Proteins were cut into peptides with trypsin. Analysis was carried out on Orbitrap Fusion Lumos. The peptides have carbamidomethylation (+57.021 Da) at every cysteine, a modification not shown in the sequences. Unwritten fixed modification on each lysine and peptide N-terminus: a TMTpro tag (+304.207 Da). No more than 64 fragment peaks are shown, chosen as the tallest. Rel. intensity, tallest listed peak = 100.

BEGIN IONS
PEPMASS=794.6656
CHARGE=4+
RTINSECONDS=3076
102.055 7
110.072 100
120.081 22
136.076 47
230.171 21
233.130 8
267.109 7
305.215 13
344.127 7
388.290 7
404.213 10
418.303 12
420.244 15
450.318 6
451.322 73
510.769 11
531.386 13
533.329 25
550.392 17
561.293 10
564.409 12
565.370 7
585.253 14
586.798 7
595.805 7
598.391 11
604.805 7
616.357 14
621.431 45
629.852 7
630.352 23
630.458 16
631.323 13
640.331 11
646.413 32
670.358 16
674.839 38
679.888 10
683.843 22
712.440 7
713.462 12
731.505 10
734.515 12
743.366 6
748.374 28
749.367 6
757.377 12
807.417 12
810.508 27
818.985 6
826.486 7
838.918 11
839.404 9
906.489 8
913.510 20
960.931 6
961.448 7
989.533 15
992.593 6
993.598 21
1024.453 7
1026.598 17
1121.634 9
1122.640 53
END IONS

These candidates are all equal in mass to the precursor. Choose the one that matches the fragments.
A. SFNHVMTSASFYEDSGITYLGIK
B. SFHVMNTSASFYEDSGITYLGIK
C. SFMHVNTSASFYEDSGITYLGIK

Select C (SFMHVNTSASFYEDSGITYLGIK).

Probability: 99%
Interpreted peaks: y1 451.322; y2 564.409; y3 621.431; y4 734.515; b3 670.358; b4 807.417; b4++ 404.213; b5 906.489; b6++ 510.769; b7++ 561.293; b8++ 604.805; b9++ 640.331; b10++ 683.843; b11++ 757.377; b12++ 838.918; b8-H2O++ 595.805; b9-H2O++ 631.323; b10-H2O++ 674.839; b11-H2O++ 748.374; b16-NH3++ 1024.453; imm(E) 102.055; imm(H) 110.072; imm(F) 120.081; imm(Y) 136.076; intact tag 305.215
Another precursor seems to contribute: LIVTFDEHVISNNFK/3 at m/z 795.46, with b2 531.386; y2 598.391; b3 630.458; y3 712.440; b4 731.505; y5 913.510; b6 993.598; y6 1026.598; b7 1122.640